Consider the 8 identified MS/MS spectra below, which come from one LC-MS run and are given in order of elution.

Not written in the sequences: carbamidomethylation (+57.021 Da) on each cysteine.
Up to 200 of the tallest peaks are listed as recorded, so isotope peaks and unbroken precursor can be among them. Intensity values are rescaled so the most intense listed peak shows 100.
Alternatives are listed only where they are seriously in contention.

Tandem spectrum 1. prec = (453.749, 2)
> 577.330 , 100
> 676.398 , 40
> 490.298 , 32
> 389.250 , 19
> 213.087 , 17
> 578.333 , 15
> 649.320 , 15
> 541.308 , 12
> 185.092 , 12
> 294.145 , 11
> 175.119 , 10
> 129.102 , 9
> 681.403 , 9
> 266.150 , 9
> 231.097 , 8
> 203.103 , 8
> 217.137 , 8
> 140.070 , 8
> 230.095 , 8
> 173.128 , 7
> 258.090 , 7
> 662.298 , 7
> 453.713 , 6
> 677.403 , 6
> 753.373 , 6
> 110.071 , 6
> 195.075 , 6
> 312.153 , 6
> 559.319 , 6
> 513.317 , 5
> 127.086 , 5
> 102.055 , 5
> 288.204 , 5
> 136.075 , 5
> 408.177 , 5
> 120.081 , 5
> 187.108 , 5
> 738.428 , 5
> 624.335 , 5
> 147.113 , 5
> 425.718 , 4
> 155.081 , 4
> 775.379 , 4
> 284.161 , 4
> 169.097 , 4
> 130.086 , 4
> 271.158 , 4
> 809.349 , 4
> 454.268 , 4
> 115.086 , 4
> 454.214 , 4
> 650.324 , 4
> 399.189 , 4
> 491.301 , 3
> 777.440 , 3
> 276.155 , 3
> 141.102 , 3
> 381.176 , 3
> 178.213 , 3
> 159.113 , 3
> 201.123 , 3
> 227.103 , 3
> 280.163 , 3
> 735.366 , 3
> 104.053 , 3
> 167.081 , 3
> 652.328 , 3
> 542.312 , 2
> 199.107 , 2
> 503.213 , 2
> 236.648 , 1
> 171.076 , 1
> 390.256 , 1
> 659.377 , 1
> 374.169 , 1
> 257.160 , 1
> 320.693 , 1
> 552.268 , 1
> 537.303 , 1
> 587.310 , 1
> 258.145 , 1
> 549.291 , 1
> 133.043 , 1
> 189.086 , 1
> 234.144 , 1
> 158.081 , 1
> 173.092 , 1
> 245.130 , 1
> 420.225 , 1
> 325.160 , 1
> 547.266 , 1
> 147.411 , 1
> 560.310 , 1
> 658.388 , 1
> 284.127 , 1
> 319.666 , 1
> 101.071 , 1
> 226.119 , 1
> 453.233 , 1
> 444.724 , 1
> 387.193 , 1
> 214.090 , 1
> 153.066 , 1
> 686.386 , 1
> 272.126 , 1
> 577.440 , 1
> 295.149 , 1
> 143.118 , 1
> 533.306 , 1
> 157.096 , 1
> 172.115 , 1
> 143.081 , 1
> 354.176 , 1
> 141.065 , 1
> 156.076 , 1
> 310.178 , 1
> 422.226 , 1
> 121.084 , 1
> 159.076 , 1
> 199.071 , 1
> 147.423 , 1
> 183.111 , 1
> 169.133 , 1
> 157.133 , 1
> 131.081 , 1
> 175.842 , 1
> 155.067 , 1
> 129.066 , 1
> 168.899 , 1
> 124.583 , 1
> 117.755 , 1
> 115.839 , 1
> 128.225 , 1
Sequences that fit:
- ETVSTTLR - 99%
PTMs: none
Explained intensity: 51%
Residues whose order the peaks leave open: none
Matched peaks: 102.055 (a1), 159.113 (int(VS-CO)), 169.097 (int(VS-H2O)), 171.076 (int(ST-H2O)), 173.128 (int(TV-CO)), 175.119 (y1), 183.111 (int(TV-H2O)), 187.108 (int(VS)), 189.086 (int(ST)), 201.123 (int(TV)), 203.103 (a2), 213.087 (b2-H2O), 214.090 (b2-H2O iso1), 231.097 (b2), 236.648 (y4-H2O++), 280.163 (y5-H2O++), 288.204 (y2), 312.153 (b3-H2O), 389.250 (y3), 390.256 (y3 iso1), 399.189 (b4-H2O), 490.298 (y4), 491.301 (y4 iso1), 559.319 (y5-H2O), 577.330 (y5), 578.333 (y5 iso1), 658.388 (y6-H2O), 659.377 (y6-NH3), 676.398 (y6), 677.403 (y6 iso1), 777.440 (y7)

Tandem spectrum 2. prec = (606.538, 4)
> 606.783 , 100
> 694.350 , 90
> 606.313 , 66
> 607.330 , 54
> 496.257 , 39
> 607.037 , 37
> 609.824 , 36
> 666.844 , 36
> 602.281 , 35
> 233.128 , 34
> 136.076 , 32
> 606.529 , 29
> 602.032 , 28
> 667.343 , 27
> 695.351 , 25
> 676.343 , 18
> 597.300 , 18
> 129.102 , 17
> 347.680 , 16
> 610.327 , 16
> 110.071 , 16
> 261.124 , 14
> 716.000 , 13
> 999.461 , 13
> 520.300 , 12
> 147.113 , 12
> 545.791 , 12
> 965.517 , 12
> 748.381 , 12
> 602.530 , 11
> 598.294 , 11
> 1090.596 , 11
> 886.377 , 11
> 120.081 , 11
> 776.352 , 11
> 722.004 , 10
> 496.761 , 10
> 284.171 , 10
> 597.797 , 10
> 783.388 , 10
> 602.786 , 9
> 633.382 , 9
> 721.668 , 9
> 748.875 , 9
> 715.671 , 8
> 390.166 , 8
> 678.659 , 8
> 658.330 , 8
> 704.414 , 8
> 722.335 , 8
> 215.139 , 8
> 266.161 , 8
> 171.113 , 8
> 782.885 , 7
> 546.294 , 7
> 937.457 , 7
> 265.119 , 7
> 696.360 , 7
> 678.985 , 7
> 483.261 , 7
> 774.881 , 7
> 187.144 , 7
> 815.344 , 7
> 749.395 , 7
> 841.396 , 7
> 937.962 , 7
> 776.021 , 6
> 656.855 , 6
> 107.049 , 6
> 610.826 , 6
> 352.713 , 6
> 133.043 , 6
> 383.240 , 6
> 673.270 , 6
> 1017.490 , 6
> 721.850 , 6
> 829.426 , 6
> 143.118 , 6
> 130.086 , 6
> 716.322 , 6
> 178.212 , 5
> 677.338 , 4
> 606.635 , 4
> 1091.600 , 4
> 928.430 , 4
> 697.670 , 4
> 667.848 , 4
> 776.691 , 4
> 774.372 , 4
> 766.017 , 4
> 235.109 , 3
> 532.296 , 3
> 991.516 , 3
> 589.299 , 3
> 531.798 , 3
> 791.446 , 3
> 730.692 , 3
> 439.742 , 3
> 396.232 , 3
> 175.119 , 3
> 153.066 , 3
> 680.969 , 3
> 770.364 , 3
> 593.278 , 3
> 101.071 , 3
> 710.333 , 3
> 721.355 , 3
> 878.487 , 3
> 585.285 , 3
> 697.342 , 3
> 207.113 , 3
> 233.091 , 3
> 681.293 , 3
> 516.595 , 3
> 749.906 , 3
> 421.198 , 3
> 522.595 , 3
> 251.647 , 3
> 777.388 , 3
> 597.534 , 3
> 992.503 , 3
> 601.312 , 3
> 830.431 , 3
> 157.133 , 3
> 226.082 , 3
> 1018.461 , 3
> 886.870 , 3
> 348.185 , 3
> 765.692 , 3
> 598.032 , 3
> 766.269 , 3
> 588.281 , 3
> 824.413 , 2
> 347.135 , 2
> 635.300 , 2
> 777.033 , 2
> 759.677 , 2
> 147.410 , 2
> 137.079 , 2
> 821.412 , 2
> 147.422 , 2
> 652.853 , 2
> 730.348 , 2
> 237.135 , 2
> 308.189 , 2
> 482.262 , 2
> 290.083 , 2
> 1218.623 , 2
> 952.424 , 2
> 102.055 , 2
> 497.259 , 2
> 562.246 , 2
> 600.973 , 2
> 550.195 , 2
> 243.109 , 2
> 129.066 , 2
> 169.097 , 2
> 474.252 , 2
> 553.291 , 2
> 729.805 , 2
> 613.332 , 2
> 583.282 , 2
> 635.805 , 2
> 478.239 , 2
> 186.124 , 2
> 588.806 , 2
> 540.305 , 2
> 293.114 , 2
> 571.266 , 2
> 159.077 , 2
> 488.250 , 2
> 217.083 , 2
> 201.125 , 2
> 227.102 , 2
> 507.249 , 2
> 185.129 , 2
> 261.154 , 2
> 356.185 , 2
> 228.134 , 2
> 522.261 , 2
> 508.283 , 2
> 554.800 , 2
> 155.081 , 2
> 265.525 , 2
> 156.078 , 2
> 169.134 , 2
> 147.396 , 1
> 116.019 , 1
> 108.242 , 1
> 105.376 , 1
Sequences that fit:
- PYECSECGKSFLSSSALHVHK - 90%
PTMs: only the fixed ones
Explained intensity: 32%
Residues whose order the peaks leave open: S5-E6, C7-K9
Matched peaks: 102.055 (immonium E), 110.071 (immonium H), 120.081 (immonium F), 129.102 (y1-H2O), 130.086 (y1-NH3), 133.043 (immonium C(cam)), 136.076 (immonium Y), 137.079 (immonium Y iso1), 147.113 (y1), 233.128 (a2), 243.109 (b2-H2O), 261.124 (b2), 266.161 (y2-H2O), 284.171 (y2), 352.713 (y6++), 383.240 (y3), 390.166 (b3), 396.232 (y7++), 439.742 (y8++), 474.252 (y9-H2O++), 483.261 (y9++), 520.300 (y4), 550.195 (b4), 553.291 (y15+++), 602.032 (prec-H2O++++), 602.281 (prec-NH3++++), 602.530 (prec-NH3++++ iso1), 602.786 (prec-NH3++++ iso2), 606.529 (prec++++), 613.332 (y11++), 633.382 (y5), 656.855 (y12++), 673.270 (b11++), 678.659 (y18+++), 678.985 (y18+++ iso1), 680.969 (b18+++), 681.293 (b18+++ iso1), 704.414 (y6), 721.668 (y19+++), 722.004 (y19+++ iso1), 722.335 (y19+++ iso2), 729.805 (b12++), 759.677 (b20+++), 766.269 (b6), 776.021 (y20+++), 776.352 (y20+++ iso1), 776.691 (y20+++ iso2), 777.033 (y20+++ iso3), 791.446 (y7), 829.426 (y15++), 878.487 (y8), 937.457 (y17++), 937.962 (y17++ iso1), 952.424 (b17++), 965.517 (y9), 1017.490 (y18++)

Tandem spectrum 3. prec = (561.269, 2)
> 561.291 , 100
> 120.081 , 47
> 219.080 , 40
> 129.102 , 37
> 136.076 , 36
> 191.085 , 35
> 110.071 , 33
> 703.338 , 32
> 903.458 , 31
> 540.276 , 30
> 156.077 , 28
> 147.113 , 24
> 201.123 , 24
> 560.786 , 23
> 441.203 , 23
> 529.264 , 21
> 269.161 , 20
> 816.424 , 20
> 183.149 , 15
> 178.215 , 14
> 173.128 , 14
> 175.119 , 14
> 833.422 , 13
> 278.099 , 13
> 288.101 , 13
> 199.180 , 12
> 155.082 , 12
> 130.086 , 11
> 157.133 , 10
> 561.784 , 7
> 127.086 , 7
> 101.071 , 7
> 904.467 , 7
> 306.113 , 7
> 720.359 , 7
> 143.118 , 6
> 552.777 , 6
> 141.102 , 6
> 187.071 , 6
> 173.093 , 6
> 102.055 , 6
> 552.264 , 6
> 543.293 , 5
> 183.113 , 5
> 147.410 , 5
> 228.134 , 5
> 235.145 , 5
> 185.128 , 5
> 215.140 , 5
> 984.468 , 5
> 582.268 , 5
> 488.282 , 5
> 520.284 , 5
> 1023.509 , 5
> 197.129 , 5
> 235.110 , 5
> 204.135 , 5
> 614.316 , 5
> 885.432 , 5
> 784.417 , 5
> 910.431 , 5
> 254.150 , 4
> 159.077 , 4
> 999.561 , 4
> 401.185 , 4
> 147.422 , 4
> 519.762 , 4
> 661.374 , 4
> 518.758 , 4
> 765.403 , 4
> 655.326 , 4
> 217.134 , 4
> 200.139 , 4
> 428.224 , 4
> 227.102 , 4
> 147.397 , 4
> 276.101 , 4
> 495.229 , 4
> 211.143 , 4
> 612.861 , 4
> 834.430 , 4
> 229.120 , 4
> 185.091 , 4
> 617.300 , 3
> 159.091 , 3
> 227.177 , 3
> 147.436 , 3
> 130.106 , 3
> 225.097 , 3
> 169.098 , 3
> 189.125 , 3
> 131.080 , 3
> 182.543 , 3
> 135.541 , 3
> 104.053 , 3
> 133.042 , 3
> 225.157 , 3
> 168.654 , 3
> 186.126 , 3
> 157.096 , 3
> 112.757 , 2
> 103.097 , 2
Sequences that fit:
- M[+15.9949]ASLYVGDLH - 99%
PTMs: oxidation on M1
Explained intensity: 47%
Residues whose order the peaks leave open: M1-A2, G7-D8
Matched peaks: 104.053 (immonium M), 110.071 (immonium H), 129.102 (int(VG-CO)), 130.106 (int(VG-CO) iso1), 131.080 (int(AS-CO)), 136.076 (immonium Y), 155.082 (b2-CH4SO), 156.077 (y1), 157.096 (int(VG)), 159.077 (int(AS)), 173.128 (int(SL-CO)), 183.113 (int(SL-H2O)), 191.085 (a2), 201.123 (int(SL)), 219.080 (b2), 229.120 (int(DL)), 269.161 (y2), 288.101 (b3-H2O), 306.113 (b3), 401.185 (b4-H2O), 441.203 (y4), 529.264 (prec-CH4SO++), 540.276 (y5), 552.264 (prec-H2O++), 582.268 (b5), 703.338 (y6), 816.424 (y7), 885.432 (y8-H2O), 903.458 (y8), 904.467 (y8 iso1)

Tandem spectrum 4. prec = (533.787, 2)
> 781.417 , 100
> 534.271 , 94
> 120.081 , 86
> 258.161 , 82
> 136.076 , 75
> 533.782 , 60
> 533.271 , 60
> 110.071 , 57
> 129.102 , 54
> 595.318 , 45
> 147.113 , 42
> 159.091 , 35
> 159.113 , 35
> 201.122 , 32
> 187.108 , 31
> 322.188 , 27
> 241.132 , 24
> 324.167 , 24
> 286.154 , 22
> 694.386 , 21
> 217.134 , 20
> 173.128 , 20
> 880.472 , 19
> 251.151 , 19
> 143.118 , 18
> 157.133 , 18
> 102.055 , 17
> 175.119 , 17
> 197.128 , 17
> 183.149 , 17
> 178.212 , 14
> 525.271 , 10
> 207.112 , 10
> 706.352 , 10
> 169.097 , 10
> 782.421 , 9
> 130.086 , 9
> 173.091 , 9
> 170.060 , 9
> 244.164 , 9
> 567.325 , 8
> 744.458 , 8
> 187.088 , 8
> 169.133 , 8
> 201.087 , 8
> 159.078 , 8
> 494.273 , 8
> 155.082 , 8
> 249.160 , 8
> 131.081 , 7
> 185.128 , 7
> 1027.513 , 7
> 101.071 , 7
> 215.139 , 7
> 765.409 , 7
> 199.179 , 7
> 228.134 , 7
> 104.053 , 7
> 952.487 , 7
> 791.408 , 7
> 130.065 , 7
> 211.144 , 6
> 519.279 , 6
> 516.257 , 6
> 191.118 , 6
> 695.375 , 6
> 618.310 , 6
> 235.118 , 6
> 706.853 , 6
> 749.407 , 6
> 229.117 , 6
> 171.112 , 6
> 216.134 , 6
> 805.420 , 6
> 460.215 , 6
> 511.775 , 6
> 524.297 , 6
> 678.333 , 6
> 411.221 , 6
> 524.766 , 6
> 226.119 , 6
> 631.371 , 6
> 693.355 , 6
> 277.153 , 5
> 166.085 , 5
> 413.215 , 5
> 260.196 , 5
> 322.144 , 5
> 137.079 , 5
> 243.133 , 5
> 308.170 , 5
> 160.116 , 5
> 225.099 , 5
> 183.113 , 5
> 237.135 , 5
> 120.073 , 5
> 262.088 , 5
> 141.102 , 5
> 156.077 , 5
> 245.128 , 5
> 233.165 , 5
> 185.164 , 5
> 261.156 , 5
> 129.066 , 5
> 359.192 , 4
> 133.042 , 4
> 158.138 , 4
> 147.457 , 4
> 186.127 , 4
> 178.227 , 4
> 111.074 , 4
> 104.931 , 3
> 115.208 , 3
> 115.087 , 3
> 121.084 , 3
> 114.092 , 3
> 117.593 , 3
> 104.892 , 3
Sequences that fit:
- WVSSLAVHPA - 99%
PTMs: none
Explained intensity: 29%
Residues whose order the peaks leave open: W1-V2, A6-V7, P9-A10
Matched peaks: 110.071 (immonium H), 111.074 (immonium H iso1), 159.091 (immonium W), 169.097 (y2-H2O), 187.108 (y2), 258.161 (a2), 286.154 (b2), 308.170 (int(AVH)), 324.167 (y3), 359.192 (int(SSLA)), 460.215 (b4), 494.273 (y5), 525.271 (prec-NH3++), 533.782 (prec++), 694.386 (y7), 781.417 (y8), 782.421 (y8 iso1), 880.472 (b8)

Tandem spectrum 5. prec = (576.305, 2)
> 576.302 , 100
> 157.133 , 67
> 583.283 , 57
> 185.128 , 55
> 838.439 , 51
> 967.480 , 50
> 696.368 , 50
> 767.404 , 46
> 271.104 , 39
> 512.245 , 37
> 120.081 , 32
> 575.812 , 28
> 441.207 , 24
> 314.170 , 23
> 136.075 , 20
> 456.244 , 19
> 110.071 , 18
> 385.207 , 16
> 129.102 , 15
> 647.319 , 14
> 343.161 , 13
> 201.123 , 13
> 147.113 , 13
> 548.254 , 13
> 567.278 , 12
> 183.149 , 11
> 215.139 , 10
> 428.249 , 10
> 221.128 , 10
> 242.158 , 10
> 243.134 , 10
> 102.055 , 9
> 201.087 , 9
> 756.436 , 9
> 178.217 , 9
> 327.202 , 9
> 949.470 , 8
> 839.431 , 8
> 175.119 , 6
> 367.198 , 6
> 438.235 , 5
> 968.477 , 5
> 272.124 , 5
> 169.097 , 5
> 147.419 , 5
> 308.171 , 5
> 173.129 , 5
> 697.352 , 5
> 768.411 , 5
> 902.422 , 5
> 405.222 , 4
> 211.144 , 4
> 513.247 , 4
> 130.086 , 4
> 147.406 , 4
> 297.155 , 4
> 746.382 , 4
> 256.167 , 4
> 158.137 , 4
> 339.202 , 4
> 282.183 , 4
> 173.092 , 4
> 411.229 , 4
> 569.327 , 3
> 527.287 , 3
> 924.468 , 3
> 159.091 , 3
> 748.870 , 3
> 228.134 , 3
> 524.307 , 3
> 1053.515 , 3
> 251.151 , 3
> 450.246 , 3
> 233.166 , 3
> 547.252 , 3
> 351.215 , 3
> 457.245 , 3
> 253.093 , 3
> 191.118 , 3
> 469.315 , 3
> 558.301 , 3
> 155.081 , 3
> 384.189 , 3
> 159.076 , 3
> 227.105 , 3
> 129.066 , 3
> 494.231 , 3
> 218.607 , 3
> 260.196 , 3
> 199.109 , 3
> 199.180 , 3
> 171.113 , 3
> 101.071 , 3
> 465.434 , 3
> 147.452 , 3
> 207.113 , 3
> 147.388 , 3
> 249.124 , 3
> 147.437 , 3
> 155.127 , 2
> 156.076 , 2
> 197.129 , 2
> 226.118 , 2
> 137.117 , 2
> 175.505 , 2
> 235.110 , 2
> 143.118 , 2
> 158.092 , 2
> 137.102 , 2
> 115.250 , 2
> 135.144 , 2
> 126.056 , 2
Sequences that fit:
- ALEAALAAGLHD - 99%
PTMs: none
Explained intensity: 67%
Residues whose order the peaks leave open: A1-L2, H11-D12
Matched peaks: 101.071 (int(AG-CO)), 102.055 (immonium E), 110.071 (immonium H), 129.066 (int(AG)), 143.118 (int(GL-CO)), 157.133 (a2), 158.137 (a2 iso1), 171.113 (int(GL)), 173.092 (int(EA-CO)), 185.128 (b2), 201.087 (int(EA)), 215.139 (int(LE-CO)), 243.134 (int(LE)), 251.151 (int(LH)), 253.093 (y2-H2O), 256.167 (int(AAL)), 271.104 (y2), 272.124 (int(EAA)), 308.171 (int(GLH)), 314.170 (b3), 327.202 (int(AALA)), 367.198 (b4-H2O), 384.189 (y3), 385.207 (b4), 428.249 (a5), 438.235 (b5-H2O), 441.207 (y4), 456.244 (b5), 457.245 (b5 iso1), 494.231 (y5-H2O), 512.245 (y5), 513.247 (y5 iso1), 569.327 (b6), 576.302 (prec++), 583.283 (y6), 696.368 (y7), 767.404 (y8), 768.411 (y8 iso1), 838.439 (y9), 839.431 (y9 iso1), 949.470 (y10-H2O), 967.480 (y10), 968.477 (y10 iso1)

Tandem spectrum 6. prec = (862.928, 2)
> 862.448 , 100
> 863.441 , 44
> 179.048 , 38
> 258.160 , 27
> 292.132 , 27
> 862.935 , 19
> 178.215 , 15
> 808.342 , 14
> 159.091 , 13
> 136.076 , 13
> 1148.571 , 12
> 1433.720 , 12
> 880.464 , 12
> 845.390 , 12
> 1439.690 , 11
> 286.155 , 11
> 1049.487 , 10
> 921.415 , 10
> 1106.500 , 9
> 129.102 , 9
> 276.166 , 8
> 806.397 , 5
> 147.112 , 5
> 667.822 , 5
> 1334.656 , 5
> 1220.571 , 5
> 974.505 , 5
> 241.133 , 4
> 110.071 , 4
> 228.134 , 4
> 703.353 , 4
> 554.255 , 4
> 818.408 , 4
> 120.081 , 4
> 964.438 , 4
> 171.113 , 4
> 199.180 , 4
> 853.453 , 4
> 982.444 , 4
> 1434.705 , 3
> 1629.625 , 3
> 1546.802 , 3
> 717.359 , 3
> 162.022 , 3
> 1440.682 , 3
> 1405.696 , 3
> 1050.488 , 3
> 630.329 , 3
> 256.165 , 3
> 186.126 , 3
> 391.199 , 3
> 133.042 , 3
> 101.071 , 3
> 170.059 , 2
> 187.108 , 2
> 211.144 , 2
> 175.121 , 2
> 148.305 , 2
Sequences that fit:
- WVSSLAVHPAGDNVIC - 90%
PTMs: only the fixed ones
Explained intensity: 42%
Residues whose order the peaks leave open: W1-V2, S3-V7, P9-N13
Matched peaks: 110.071 (immonium H), 133.042 (immonium C(cam)), 159.091 (immonium W), 171.113 (int(AV)), 179.048 (y1), 187.108 (int(VS)), 258.160 (a2), 286.155 (b2), 292.132 (y2), 391.199 (y3), 554.255 (int(PAGDNV)), 667.822 (b13++), 717.359 (b14++), 845.390 (y8), 862.935 (prec++), 880.464 (b8), 964.438 (y9-H2O), 982.444 (y9), 1334.656 (b13), 1433.720 (b14), 1434.705 (b14 iso1), 1439.690 (y14), 1440.682 (y14 iso1), 1546.802 (b15)

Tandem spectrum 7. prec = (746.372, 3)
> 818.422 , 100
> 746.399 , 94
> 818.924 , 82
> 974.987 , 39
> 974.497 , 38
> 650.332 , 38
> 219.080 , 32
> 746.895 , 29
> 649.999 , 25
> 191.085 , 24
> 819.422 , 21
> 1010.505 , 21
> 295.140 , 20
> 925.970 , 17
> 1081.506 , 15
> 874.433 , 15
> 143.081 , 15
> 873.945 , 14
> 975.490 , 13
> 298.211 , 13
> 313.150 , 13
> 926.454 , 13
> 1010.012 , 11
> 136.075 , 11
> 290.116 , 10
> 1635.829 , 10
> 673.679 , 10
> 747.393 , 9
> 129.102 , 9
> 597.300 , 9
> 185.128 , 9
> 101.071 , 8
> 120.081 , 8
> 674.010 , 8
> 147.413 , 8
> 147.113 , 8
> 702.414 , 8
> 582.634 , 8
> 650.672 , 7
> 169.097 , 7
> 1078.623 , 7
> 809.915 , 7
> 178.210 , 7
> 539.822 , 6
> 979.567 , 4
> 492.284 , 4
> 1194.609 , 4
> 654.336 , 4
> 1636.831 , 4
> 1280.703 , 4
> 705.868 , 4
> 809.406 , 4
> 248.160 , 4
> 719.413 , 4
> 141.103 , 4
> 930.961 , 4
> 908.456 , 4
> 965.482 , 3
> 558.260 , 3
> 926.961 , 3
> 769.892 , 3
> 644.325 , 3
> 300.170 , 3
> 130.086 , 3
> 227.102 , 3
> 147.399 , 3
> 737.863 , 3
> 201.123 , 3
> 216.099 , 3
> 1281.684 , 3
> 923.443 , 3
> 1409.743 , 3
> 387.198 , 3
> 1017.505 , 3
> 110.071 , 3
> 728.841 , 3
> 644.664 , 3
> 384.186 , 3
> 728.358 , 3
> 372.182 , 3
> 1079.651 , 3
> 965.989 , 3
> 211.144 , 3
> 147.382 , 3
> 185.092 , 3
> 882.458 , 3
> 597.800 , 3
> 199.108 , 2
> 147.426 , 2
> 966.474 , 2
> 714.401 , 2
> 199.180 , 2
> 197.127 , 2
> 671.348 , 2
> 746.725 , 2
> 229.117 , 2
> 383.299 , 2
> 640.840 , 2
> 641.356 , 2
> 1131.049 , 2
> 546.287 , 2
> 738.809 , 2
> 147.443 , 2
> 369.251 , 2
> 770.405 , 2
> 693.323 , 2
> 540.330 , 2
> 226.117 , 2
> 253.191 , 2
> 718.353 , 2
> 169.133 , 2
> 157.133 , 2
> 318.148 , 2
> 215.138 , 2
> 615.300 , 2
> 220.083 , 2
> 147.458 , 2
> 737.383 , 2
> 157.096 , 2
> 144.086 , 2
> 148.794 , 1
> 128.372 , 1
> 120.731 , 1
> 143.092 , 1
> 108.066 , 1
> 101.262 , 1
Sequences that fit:
- SMAPSQPEESDVFLRAPFTK - 99%
PTMs: none
Explained intensity: 65%
Residues whose order the peaks leave open: S1-M2, S10-D11, F13-L14, R15-A16, P17-F18
Matched peaks: 101.071 (immonium Q), 120.081 (immonium F), 129.102 (y1-H2O), 130.086 (y1-NH3), 141.103 (int(AP-CO)), 147.113 (y1), 157.096 (int(PS-CO)), 169.097 (int(AP)), 185.092 (int(PS)), 191.085 (a2), 199.108 (int(PE-CO)), 216.099 (int(SQ)), 219.080 (b2), 220.083 (b2 iso1), 226.117 (int(QP)), 227.102 (int(PE)), 248.160 (y2), 290.116 (b3), 295.140 (int(PSQ-H2O)), 313.150 (int(PSQ)), 384.186 (int(APSQ)), 492.284 (y4), 539.822 (y9++), 540.330 (y9++ iso1), 546.287 (y5-NH3), 640.840 (y11++), 649.999 (y17+++), 650.332 (y17+++ iso1), 650.672 (y17+++ iso2), 673.679 (y18+++), 674.010 (y18+++ iso1), 719.413 (y6), 769.892 (y13++), 770.405 (y13++ iso1), 809.406 (y14-H2O++), 809.915 (y14-NH3++), 818.422 (y14++), 818.924 (y14++ iso1), 819.422 (y14++ iso2), 873.945 (y15-NH3++), 874.433 (y15-NH3++ iso1), 882.458 (y15++), 925.970 (y16++), 965.482 (y17-H2O++), 965.989 (y17-H2O++ iso1), 974.497 (y17++), 974.987 (y17++ iso1), 975.490 (y17++ iso2), 979.567 (y8), 1010.012 (y18++), 1010.505 (y18++ iso1), 1078.623 (y9), 1280.703 (y11), 1409.743 (y12), 1635.829 (y14), 1636.831 (y14 iso1)

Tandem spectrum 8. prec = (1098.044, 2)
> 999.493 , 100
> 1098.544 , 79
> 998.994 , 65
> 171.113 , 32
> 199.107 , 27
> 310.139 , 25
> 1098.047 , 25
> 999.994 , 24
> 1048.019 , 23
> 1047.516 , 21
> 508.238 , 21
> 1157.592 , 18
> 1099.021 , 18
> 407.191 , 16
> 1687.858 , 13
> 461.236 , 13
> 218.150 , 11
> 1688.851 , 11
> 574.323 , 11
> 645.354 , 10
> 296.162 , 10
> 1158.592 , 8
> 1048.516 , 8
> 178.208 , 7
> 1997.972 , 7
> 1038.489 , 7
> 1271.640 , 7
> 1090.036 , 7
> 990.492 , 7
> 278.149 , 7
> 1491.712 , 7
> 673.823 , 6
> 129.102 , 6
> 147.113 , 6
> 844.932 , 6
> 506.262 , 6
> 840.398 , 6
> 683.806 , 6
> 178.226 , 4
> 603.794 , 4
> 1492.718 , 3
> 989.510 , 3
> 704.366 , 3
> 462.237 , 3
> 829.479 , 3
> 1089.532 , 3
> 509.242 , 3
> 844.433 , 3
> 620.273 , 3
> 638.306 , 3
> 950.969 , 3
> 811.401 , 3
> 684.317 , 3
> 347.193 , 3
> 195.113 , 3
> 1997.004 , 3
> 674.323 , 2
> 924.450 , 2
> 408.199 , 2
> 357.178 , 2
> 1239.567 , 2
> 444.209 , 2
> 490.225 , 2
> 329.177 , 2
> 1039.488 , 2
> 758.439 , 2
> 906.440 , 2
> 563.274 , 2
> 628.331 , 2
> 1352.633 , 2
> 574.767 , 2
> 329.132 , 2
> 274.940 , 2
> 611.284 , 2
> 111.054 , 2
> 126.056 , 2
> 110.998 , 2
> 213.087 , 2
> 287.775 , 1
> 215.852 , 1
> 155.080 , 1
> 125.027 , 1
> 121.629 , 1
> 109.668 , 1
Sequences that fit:
- PPPDPVGTYNPACALALNEAK - 95%
PTMs: only the fixed ones
Explained intensity: 27%
Residues whose order the peaks leave open: P3-D4, P5-Y9, P11-A12
Matched peaks: 129.102 (y1-H2O), 147.113 (y1), 195.113 (b2), 218.150 (y2), 310.139 (int(PPD)), 329.132 (int(PAC)), 329.177 (y3-H2O), 347.193 (y3), 357.178 (int(LNE)), 407.191 (b4), 408.199 (b4 iso1), 444.209 (y4-NH3), 461.236 (y4), 462.237 (y4 iso1), 506.262 (int(PPDPV)), 563.274 (int(PPDPVG)), 574.323 (y5), 628.331 (y6-NH3), 645.354 (y6), 758.439 (y7), 829.479 (y8), 906.440 (b9-H2O), 924.450 (b9), 989.510 (y9), 1038.489 (b10), 1039.488 (b10 iso1), 1089.532 (prec-NH3++), 1090.036 (prec-NH3++ iso1), 1098.047 (prec++), 1157.592 (y11), 1158.592 (y11 iso1), 1271.640 (y12)

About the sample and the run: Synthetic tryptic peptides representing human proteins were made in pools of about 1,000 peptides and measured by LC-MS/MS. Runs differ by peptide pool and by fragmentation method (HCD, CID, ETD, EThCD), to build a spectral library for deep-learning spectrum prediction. The sample: run type: standard; material: synthetic tryptic peptide pool. The fragmentation method was HCD, and the measurements were made on Orbitrap Fusion ETD. Source: synthetic peptides.